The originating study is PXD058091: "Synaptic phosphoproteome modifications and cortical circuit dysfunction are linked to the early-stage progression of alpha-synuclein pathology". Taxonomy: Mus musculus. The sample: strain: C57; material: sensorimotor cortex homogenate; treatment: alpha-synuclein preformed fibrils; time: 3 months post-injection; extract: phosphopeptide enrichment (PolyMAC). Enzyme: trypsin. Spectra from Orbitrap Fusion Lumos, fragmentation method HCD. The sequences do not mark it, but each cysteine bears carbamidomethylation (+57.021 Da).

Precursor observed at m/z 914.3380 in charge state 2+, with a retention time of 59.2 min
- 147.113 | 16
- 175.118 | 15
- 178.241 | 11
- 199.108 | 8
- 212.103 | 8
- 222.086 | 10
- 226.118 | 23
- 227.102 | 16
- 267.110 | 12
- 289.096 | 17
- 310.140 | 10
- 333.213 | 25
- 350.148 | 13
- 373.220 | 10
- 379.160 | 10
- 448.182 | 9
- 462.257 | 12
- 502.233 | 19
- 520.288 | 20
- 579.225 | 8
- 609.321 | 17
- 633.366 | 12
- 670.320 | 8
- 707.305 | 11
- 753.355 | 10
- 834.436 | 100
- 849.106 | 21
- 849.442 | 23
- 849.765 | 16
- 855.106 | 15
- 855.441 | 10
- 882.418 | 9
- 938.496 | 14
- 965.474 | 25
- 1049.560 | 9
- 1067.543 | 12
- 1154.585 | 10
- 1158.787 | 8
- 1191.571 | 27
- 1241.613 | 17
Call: GACS[+79.9663]T[+79.9663]PEMPQFESVK - 99%
Mods: phosphorylation on S4 and phosphorylation on T5; Formula: C70H112N18O31P2S2; Matched intensity: 40%; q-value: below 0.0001; Species: Mus musculus; Residues the ladder does not order: G1-C3, S4-T5, P6-E7, P9-Q10, S13-V14
Assignments: 147.113 = y1 | 333.213 = y3 | 462.257 = y4 | 609.321 = y5 | 834.436 = y7 | 965.474 = y8 | 1191.571 = y10 | 289.096 = b3 | 502.233 = int(PQFE)